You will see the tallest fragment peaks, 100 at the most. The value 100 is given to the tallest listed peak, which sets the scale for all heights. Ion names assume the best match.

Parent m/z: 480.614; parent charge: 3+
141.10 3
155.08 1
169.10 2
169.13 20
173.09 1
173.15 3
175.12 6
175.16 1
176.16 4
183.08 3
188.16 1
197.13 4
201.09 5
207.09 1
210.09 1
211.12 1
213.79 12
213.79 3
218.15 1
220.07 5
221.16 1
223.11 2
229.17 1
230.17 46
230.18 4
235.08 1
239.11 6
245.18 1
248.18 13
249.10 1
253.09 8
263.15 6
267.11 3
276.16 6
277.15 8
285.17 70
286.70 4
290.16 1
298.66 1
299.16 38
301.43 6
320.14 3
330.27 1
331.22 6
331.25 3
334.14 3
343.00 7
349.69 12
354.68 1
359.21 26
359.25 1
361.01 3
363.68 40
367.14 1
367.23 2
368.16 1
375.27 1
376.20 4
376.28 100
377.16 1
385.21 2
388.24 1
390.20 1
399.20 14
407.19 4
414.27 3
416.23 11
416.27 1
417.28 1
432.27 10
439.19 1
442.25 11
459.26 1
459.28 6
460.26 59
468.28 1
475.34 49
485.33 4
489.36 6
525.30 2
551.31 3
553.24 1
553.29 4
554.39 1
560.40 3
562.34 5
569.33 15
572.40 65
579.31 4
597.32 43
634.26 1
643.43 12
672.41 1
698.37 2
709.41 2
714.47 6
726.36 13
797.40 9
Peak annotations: y1 = 376.28, y2 = 475.34, y3 = 572.40, y3++ = 286.70, y4 = 643.43, y5 = 714.47, b1 = 359.21, b2 = 460.26, b3 = 597.32, b3++ = 299.16, b4 = 726.36, b4++ = 363.68, b5 = 797.40, b5++ = 399.20, y1-NH3 = 359.25, y3-H2O = 554.39, b2-H2O = 442.25, b3-H2O = 579.31, b3-H2O++ = 290.16, b4-H2O++ = 354.68, b5-H2O++ = 390.20, a1 = 331.22, a2 = 432.27, a3 = 569.33, a4 = 698.37, AP-CO internal = 141.10, AP internal = 169.10, PV-CO internal = 169.13, EA-CO internal = 173.09, EA-H2O internal = 183.08, PV internal = 197.13, EA internal = 201.09, TH-CO internal = 211.12, TH internal = 239.11, HE-H2O internal = 249.10, HE internal = 267.11, THE internal = 368.16, THEA internal = 439.19, whole tag = 230.17
Sequence: (+229.16)-ETHEAAPVK(+229.16) - near certain
Mods: a TMT 6/10/11-plex tag on the N-terminus and a TMT 6/10/11-plex tag on K9
Formula: C58[13C]8H108N14[15N]2O19
Intensity explained: 70%
Cleavages seen: 8 of 8
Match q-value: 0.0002
From protein: Hexokinase-2 (Hk2, O08528)
Location: 502-510
Protein's organism: Mus musculus
Observed mass: 1438.820 Da
Order not fixed by the main ion series: none

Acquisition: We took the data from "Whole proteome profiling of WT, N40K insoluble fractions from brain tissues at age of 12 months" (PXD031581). The sample originates from Mus musculus. Conditions of this sample: run type: fraction series; material: hippocampus; time: 12 months of age; extract: RIPA-insoluble fraction (8 M urea, 2% SDS); tmt mix: wild type and N40K transgenic; fraction: 25. enzyme=trypsin. Mass spectrometer: Q Exactive HF. Fragmentation method: HCD.